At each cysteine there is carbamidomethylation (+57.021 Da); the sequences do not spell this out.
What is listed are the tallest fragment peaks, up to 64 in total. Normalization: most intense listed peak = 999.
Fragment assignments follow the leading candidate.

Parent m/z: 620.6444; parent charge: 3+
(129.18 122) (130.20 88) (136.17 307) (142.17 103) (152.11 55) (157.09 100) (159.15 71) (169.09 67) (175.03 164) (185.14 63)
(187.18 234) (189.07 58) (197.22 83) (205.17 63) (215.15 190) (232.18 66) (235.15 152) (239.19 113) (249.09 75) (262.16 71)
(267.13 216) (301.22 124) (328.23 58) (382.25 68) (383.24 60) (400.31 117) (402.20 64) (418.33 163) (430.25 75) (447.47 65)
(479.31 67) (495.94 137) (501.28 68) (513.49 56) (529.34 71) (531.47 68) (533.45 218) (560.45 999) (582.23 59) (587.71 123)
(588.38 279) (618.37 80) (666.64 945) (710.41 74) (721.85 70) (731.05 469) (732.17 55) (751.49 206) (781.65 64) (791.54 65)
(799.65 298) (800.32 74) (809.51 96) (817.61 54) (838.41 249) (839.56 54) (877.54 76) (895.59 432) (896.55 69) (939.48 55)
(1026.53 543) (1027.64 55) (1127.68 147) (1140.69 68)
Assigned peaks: 175.03 -> y1 +R | 232.18 -> y2 +G | 402.20 -> y4 +GI | 495.94 -> y8++ | 560.45 -> y9++ +E | 666.64 -> y11++ +PD | 731.05 -> y12++ +E | 799.65 -> y13++ +H | 533.45 -> y13+++ | 400.31 -> b3 +VYH | 529.34 -> b4 +E | 1026.53 -> b8 | 157.09 -> y1-H2O | 215.15 -> y2-NH3 | 328.23 -> y3-NH3 | 382.25 -> b3-H2O | 235.15 -> a2 | 587.71 -> b9++ or y14+++ | 136.17 -> imm(Y) | 159.15 -> imm(W) | 1027.64 -> b8 isotope
Putative IDs:
1) VYHEPDERFWVGIGR (prob. 99%)
Modified residues: none
Calculated mass: 1858.9115 Da
Precursor error: -0.1 ppm
Protein: Protease 2 (MSMEG_5839, A0R4H9)
Position in protein: 231-245
Measured neutral mass: 1858.911 Da

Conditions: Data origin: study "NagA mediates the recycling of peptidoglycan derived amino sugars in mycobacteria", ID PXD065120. Species of origin: Mycolicibacterium smegmatis. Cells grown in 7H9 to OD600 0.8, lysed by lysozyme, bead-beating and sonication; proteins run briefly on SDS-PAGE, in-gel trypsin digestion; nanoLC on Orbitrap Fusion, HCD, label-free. Experimental condition: material: whole cells; medium: Middlebrook 7H9; time: mid-exponential phase (OD600 0.8); genotype: wild type. The digesting enzyme was trypsin. Run on Orbitrap Fusion. Fragment tolerance: 0.5 m/z.